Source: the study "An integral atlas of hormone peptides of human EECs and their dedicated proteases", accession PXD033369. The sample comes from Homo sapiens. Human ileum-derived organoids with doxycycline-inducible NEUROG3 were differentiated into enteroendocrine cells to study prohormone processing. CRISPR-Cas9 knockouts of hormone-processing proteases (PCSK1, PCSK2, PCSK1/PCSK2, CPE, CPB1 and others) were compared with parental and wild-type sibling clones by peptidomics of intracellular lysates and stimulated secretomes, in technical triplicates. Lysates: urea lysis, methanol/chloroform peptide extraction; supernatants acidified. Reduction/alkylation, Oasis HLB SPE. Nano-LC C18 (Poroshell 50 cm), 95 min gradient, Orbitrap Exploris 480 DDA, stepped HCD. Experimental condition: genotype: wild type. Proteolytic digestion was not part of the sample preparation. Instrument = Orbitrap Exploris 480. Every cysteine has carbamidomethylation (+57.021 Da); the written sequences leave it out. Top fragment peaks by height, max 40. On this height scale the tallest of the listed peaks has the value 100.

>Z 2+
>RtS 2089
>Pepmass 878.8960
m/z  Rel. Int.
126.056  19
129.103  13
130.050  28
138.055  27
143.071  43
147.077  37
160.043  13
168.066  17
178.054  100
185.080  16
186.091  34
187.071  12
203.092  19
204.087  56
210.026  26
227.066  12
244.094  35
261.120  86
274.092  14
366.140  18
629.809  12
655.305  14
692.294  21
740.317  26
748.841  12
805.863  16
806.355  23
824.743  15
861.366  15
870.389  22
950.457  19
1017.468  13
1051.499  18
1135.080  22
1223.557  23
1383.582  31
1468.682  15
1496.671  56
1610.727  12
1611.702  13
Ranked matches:
1. GQLGSCHPLTGDCINQ 0.90
PTMs: only the fixed ones; Formula: C70H113N23O26S2; Calculated monoisotopic mass: 1755.7669 Da; Intensity explained: 46%; Protein: Laminin subunit alpha-3 (LAMA3, Q16787); Protein's organism: Homo sapiens; Measured neutral mass: 1755.777 Da; Residues the ladder does not order: G1-H7, P8-L9, G11-D12
What each peak is:
ion	m/z
y(1)-NH3	130.050
y(1)	147.077
y(2)-NH3	244.094
y(2)	261.120
b(13)++	692.294
b(7)	740.317
b(14)++	748.841
b(15)++	805.863
precursor-NH3++	870.389
b(9)	950.457
y(9)	1017.468
b(10)	1051.499
b(12)	1223.557
b(13)	1383.582
a(14)	1468.682
b(14)	1496.671
b(15)	1610.727